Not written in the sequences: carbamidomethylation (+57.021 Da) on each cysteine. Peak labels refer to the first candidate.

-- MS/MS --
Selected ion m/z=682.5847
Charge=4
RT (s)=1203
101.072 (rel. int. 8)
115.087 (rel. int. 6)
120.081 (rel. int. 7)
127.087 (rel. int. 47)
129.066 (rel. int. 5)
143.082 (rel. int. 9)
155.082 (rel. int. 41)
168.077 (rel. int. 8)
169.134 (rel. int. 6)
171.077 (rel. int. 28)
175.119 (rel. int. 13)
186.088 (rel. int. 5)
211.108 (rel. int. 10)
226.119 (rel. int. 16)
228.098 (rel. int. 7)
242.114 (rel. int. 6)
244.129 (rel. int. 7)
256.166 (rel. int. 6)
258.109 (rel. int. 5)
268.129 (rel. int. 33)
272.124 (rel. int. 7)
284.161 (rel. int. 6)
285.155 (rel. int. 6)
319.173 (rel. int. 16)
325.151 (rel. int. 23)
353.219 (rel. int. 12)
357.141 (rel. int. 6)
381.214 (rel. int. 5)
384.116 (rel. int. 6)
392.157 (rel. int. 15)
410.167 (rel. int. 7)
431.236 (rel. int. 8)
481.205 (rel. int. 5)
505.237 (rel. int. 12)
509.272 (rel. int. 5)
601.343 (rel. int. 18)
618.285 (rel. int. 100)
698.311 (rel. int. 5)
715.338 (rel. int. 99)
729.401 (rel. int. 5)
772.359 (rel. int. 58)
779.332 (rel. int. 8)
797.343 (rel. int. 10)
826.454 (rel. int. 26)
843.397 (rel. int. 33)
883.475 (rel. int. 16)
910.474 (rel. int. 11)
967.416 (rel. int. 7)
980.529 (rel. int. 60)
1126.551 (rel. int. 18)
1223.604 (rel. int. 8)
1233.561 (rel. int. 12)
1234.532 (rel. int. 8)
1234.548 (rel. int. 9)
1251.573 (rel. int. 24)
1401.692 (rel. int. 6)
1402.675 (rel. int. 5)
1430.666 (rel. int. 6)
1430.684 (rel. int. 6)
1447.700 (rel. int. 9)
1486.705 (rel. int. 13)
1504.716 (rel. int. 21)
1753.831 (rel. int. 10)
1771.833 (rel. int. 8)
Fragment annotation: 101.072 is a1; 127.087 is internal GP-CO; 129.066 is internal GA; 143.082 is internal P[+15.9949]G-CO; 155.082 is internal GP; 168.077 is b2-H2O; 171.077 is internal P[+15.9949]G; 175.119 is y1; 186.088 is b2; 211.108 is internal PP[+15.9949]; 226.119 is internal AGP; 242.114 is internal GPS; 268.129 is internal GPP[+15.9949]; 284.161 is internal P[+15.9949]GL; 319.173 is y3; 325.151 is internal GPP[+15.9949]G; 381.214 is internal PP[+15.9949]GL; 410.167 is b5-NH3; 481.205 is b6-NH3; 505.237 is y5; 509.272 is internal PP[+15.9949]GLAG; 618.285 is y6; 698.311 is y7-NH3; 715.338 is y7; 772.359 is y8; 843.397 is y9; 967.416 is b11-NH3; 1126.551 is y12; 1223.604 is y13; 1233.561 is b14-H2O; 1234.548 is b14-NH3; 1251.573 is b14; 1430.666 is b16-NH3; 1447.700 is b16; 1486.705 is b17-H2O; 1504.716 is b17; 1753.831 is b20-H2O; 1771.833 is b20
Candidate sequences:
1. QGPSGASGERGPP[+15.9949]GPVGPP[+15.9949]GLAGPP[+15.9949]GESGR: 35%

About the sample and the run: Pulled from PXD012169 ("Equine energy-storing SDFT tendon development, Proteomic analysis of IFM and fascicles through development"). In terms of species, the sample is from Equus caballus. Experimental condition: material: superficial digital flexor tendon fascicles; time: 0 days (not weight-bearing). Digestion protease: trypsin. Mass spectrometer: Q Exactive.